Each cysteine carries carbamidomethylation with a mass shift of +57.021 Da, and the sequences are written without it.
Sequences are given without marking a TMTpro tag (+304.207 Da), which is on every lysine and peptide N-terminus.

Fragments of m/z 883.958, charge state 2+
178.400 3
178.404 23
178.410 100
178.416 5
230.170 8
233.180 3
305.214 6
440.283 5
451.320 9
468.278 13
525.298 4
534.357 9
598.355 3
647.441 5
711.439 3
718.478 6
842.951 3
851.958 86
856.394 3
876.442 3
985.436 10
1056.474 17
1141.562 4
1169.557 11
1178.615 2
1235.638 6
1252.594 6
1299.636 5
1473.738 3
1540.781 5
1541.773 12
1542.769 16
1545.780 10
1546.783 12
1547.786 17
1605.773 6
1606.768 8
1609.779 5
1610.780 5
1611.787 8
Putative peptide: YGGCNEALM(+15.99)K
P(correct): 99%
Cleavages seen: 7 of 9 | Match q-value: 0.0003 | Taxon: Homo sapiens | Stretches of unproven order: G3-N5
Ion assignments: 305.214 [cleaved tag], 440.283 [a1], 451.320 [y1], 468.278 [b1], 525.298 [b2], 534.357 [y2-64], 598.355 [y2], 647.441 [y3-64], 711.439 [y3], 718.478 [y4-64], 851.958 [precursor-64(2+)], 856.394 [b5], 985.436 [b6], 1056.474 [b7], 1141.562 [a8], 1169.557 [b8], 1178.615 [y8-64], 1235.638 [y9-64], 1252.594 [b9-64], 1299.636 [y9]

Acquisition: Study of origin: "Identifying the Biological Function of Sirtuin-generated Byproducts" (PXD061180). The sample comes from Homo sapiens. Protein digestion was performed with trypsin. Setup: Orbitrap Fusion Lumos, HCD.